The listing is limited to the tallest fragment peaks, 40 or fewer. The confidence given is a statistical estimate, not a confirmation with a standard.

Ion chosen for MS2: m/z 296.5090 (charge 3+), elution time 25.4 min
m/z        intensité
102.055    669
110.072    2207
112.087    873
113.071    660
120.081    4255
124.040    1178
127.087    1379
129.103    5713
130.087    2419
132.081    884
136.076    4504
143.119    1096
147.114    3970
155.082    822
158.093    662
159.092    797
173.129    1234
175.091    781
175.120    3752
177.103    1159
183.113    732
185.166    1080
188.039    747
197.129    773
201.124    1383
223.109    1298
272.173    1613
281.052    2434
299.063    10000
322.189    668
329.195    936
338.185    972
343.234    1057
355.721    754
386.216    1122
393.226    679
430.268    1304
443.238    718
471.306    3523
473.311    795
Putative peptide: LVGM[Oxidation]PAKR
Confidence: fairly high
Modifications: oxidation on M4
Bond coverage: 3 of 7
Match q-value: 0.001
Taxon: Homo sapiens
Stretches of unproven order: L1-V2, G3-M4, P5-K7
Fragment annotation: y1 175.120, y4 471.306, y6^2 338.185, y1-NH3 158.093, a2 185.166, imm R-NH3 112.087

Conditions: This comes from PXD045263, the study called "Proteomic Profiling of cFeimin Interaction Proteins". The biological material was derived from Homo sapiens. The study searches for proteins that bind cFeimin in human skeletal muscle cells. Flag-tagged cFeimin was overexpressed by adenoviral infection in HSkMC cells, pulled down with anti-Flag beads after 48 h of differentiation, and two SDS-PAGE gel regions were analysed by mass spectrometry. Conditions of this sample: strain: HSkMC; material: skeletal muscle cells; genotype: overexpression of Flag-tagged cFeimin; treatment: adenoviral infection; bait Flag-cFeimin; time: 48 h differentiation; extract: anti-Flag (DYKDDDK) agarose pull-down; fraction: gel region 50-75 kDa. The digesting enzyme was trypsin. Measured on Orbitrap Fusion (HCD).